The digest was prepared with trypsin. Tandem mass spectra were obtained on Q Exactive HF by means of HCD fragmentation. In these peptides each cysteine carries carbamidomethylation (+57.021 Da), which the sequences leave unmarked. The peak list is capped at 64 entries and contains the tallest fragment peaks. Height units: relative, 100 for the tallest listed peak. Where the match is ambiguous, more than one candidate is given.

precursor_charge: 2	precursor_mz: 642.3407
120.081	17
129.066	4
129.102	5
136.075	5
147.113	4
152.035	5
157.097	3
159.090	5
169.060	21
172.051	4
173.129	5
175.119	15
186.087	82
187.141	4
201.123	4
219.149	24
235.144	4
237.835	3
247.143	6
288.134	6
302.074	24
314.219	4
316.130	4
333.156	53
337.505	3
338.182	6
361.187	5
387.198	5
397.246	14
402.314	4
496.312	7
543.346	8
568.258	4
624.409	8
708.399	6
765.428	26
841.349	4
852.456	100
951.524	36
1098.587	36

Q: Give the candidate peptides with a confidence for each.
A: GQFVSGGSILYR
Conf.: confident, 99%
Alternative assignments: none found

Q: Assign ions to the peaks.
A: [(175.119, "y1"), (338.182, "y2"), (708.399, "y6"), (765.428, "y7"), (852.456, "y8"), (951.524, "y9"), (1098.587, "y10"), (186.087, "b2"), (333.156, "b3"), (169.060, "b2-NH3"), (316.130, "b3-NH3"), (173.129, "SI-CO internal"), (201.123, "SI internal"), (219.149, "FV-CO internal"), (247.143, "FV internal"), (120.081, "immonium F"), (136.075, "immonium Y")]

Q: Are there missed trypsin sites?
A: None were missed.

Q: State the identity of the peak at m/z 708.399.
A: For m/z 708.399, the assignment is y6: the last 6 residues (GSILYR), charge 1+.

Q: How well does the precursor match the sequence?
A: The theoretical m/z is 642.3408, which gives an error of -0.1 ppm.